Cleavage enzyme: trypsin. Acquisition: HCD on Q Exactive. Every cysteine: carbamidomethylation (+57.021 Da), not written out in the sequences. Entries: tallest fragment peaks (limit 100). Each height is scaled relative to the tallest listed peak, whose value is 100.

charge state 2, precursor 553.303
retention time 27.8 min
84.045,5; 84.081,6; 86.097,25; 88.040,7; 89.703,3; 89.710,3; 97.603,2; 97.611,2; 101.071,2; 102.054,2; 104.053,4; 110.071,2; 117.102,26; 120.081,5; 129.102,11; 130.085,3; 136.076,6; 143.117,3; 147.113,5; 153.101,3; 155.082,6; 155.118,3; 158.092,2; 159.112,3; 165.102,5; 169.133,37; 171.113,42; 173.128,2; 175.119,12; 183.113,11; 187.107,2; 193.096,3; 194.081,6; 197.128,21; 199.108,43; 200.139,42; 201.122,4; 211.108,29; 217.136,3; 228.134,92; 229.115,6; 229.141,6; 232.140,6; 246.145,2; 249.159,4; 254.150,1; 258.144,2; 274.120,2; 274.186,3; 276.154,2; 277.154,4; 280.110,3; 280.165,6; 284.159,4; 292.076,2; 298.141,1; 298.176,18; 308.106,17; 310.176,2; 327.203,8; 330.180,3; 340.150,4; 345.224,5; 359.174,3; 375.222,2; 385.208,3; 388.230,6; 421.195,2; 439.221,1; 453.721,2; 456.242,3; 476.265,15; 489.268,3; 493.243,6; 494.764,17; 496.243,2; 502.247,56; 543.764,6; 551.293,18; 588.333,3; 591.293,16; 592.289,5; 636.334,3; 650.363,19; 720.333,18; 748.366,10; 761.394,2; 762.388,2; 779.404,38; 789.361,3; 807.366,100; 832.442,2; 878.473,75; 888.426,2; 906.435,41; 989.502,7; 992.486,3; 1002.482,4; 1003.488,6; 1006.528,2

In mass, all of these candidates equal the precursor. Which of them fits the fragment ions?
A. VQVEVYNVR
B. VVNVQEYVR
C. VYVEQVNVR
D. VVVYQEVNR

Which one? A, VQVEVYNVR. Matching the b and y ions to the spectrum gives 12 for A, 3 for B, 4 for C and 3 for D.

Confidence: very strong
Explained peaks: 84.05 [imm(E-18)]; 101.07 [imm(Q)]; 102.05 [imm(E)]; 136.08 [imm(Y)]; 158.09 [y1-17]; 175.12 [y1]; 200.14 [a2]; 211.11 [b2-17]; 228.13 [b2]; 274.19 [y2]; 276.15 [y4^2]; 310.18 [b3-17]; 327.20 [b3]; 388.23 [y3]; 439.22 [b4-17]; 456.24 [b4]; 494.76 [y8-18^2]; 551.29 [y4]; 650.36 [y5]; 761.39 [y6-18]; 779.40 [y6]; 878.47 [y7]; 989.50 [y8-17]; 1006.53 [y8]
Another precursor seems to contribute: TPVSEDMLGR, 2+, precursor 552.77. Ions: 199.11 [b2]; 232.14 [y2]; 298.18 [b3]; 345.22 [y3]; 385.21 [b4]; 476.27 [y4]; 591.29 [y5]; 720.33 [y6]; 807.37 [y7]; 906.44 [y8]; 1003.49 [y9]